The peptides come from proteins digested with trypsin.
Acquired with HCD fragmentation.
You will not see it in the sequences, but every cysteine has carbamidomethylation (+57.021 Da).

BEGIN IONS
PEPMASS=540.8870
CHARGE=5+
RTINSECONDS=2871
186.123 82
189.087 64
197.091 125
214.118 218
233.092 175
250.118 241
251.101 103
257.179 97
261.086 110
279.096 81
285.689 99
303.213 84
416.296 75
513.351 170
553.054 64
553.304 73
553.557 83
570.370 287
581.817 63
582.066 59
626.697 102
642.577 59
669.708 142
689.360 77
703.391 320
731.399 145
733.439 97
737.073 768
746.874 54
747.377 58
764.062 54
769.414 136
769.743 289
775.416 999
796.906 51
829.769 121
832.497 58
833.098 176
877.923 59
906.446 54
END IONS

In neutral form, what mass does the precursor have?
Result 2699.399 Da; calc: (m/z − 1.00728) × 5.

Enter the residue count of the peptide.
The peptide has 22 residues.

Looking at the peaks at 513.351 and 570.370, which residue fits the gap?
Observed 57.019, residue mass 57.021, matched to glycine (G).

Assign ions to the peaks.
| m/z | ion |
|---|---|
| 303.213 | y2 +KR |
| 416.296 | y3 +I |
| 513.351 | y4 +P |
| 257.179 | y4 2+ |
| 570.370 | y5 +G |
| 285.689 | y5 2+ |
| 733.439 | y6 +Y |
| 832.497 | y7 +V |
| 626.697 | y15 3+ |
| 669.708 | y16 3+ +E |
| 703.391 | y17 3+ +T |
| 737.073 | y18 3+ +T |
| 775.416 | y19 3+ +D |
| 829.769 | y20 3+ +Y |
| 214.118 | b2 +VN |
| 796.906 | b13 2+ |
| 197.091 | b2-NH3 |
| 186.123 | a2 |
| 251.101 | int YD-CO |
| 279.096 | int YD |

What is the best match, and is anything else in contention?
VNYDTTESKLRREFEVYGPIKR
Assignment confidence: confident